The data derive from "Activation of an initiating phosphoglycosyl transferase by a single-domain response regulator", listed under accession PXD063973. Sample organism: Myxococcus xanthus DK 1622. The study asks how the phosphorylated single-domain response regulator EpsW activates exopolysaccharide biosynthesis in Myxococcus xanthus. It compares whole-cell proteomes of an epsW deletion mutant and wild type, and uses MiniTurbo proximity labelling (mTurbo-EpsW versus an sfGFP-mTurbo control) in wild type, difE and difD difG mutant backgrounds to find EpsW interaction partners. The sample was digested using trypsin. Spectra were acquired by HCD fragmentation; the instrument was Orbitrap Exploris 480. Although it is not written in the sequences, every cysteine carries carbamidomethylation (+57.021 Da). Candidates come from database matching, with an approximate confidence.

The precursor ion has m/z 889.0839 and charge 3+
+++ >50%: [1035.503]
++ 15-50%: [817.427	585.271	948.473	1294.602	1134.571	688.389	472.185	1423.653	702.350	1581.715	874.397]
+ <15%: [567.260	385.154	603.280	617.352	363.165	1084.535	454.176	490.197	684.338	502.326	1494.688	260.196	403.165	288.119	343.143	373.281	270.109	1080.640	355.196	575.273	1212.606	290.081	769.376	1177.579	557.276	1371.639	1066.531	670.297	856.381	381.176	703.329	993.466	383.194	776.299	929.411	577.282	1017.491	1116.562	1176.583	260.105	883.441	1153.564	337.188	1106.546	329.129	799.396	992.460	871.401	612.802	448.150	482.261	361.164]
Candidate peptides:
#1 EICSIVDGPISAECVSMEADELIK, probability 99%
Chemical formula: C111H185N27O42S3
Calculated mass: 2664.2333 Da
Mass error: -1.3 ppm
Bonds covered: 18 of 23
From protein: Probable transaldolase (tal, Q1CZW4)
Position in protein: 45-68
Measured neutral mass: 2664.230 Da
Interpreted peaks: 260.105 int(CV), 260.196 y2, 270.109 int(DGP), 288.119 int(SAE), 290.081 int(EC), 355.196 int(GPIS), 373.281 y3, 383.194 int(DGPI), 385.154 b3-H2O, 403.165 b3, 448.150 int(SAEC), 472.185 b4-H2O, 490.197 b4, 502.326 y4, 585.271 b5-H2O, 603.280 b5, 617.352 y5, 684.338 b6-H2O, 688.389 y6, 702.350 b6, 817.427 y7, 856.381 b8-H2O, 874.397 b8, 948.473 y8, 1017.491 y9-H2O, 1035.503 y9, 1066.531 b10-H2O, 1084.535 b10, 1116.562 y10-H2O, 1134.571 y10, 1153.564 b11-H2O, 1294.602 y11, 1371.639 b13, 1423.653 y12, 1494.688 y13, 1581.715 y14